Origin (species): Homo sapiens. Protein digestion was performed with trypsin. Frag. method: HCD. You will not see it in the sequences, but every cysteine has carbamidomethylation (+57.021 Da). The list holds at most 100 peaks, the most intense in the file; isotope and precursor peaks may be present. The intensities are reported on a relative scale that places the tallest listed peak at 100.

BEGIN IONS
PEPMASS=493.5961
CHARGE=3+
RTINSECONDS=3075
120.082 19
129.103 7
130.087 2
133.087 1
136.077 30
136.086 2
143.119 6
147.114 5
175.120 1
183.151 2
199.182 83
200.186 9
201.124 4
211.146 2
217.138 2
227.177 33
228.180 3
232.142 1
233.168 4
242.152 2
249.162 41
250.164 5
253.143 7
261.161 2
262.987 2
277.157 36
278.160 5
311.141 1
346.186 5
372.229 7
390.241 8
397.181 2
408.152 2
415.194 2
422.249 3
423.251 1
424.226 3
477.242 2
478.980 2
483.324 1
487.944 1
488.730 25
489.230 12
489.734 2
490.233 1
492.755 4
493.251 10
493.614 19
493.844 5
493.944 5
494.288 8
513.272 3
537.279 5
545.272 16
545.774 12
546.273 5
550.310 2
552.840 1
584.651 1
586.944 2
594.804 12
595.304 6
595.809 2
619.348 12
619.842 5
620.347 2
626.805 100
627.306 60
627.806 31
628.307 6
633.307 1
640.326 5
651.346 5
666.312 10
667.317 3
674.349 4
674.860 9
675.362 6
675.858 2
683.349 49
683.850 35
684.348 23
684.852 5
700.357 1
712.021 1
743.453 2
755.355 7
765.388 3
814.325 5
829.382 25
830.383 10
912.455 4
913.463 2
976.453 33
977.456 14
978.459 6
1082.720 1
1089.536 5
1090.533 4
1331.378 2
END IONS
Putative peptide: ILYLFYEDM[+15.9949]KK, 0.99
Modified residues: oxidation on M9
Formula: C71H107N13O19S
Calculated mass: 1477.7527 Da
Bond coverage: 9 of 10
Protein's organism: Homo sapiens
Measured neutral mass: 1477.766 Da
Order not fixed by the main ion series: M9-K10
Marked peaks: 120.082 imm. F; 129.103 y1-H2O; 130.087 y1-NH3; 136.077 imm. Y; 147.114 y1; 199.182 a2; 200.186 a2 isotope; 227.177 b2; 228.180 b2 isotope; 233.168 internal LF-CO; 249.162 internal LY-CO; 250.164 internal LY-CO isotope; 261.161 internal LF; 277.157 internal LY; 278.160 internal LY isotope; 311.141 internal FY; 372.229 b3-H2O; 390.241 b3; 415.194 y6^2; 422.249 y3; 423.251 y3 isotope; 424.226 internal YLF; 488.730 y7^2; 489.230 y7^2 isotope; 489.734 y7^2 2nd isotope; 490.233 y7^2 3rd isotope; 513.272 y8-CH4SO^2; 537.279 y4; 545.272 y8^2; 545.774 y8^2 isotope; 546.273 y8^2 2nd isotope; 594.804 y9-CH4SO^2; 595.304 y9-CH4SO^2 isotope; 595.809 y9-CH4SO^2 2nd isotope; 626.805 y9^2; 627.306 y9^2 isotope; 627.806 y9^2 2nd isotope; 628.307 y9^2 3rd isotope; 651.346 y10-CH4SO^2; 666.312 y5; 667.317 y5 isotope; 674.349 y10-H2O^2; 683.349 y10^2; 683.850 y10^2 isotope; 684.348 y10^2 2nd isotope; 684.852 y10^2 3rd isotope; 765.388 y6-CH4SO; 829.382 y6; 830.383 y6 isotope; 912.455 y7-CH4SO; 913.463 y7-CH4SO isotope; 976.453 y7; 977.456 y7 isotope; 978.459 y7 2nd isotope; 1089.536 y8; 1090.533 y8 isotope